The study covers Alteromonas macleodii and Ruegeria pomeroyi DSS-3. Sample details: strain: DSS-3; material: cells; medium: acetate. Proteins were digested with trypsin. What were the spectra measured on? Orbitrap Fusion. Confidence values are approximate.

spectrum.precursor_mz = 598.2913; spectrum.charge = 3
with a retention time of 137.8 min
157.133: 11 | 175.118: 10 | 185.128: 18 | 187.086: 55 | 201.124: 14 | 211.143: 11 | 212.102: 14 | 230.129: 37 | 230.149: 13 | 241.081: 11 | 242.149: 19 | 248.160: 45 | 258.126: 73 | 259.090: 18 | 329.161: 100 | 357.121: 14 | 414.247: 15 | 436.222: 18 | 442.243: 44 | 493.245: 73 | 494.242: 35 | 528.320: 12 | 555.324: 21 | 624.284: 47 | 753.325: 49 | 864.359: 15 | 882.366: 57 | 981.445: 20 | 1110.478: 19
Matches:
* AWALIQEVEEMGGMTK (0.99)
PTMs: none
Monoisotopic mass: 1791.8535 Da
Precursor error: -0.8 ppm
Intensity explained: 81%
Cleavages seen: 12 of 15
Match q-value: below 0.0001
Protein: Methylmalonyl-CoA mutase (SPO1105, Q5LUE9)
Location: 407-422
Organism: Ruegeria pomeroyi
Peaks accounted for:
m/z 157.13: internal AL-CO
m/z 185.13: internal AL
m/z 230.13: a2
m/z 230.15: y2-H2O
m/z 241.08: internal EE-H2O
m/z 242.15: internal IQ
m/z 248.16: y2
m/z 258.13: b2
m/z 259.09: internal EE
m/z 329.16: b3
m/z 414.25: a4
m/z 436.22: y4
m/z 442.24: b4
m/z 493.25: y5
m/z 555.32: b5
m/z 624.28: y6
m/z 753.33: y7
m/z 864.36: y8-H2O
m/z 882.37: y8
m/z 981.45: y9
m/z 1110.48: y10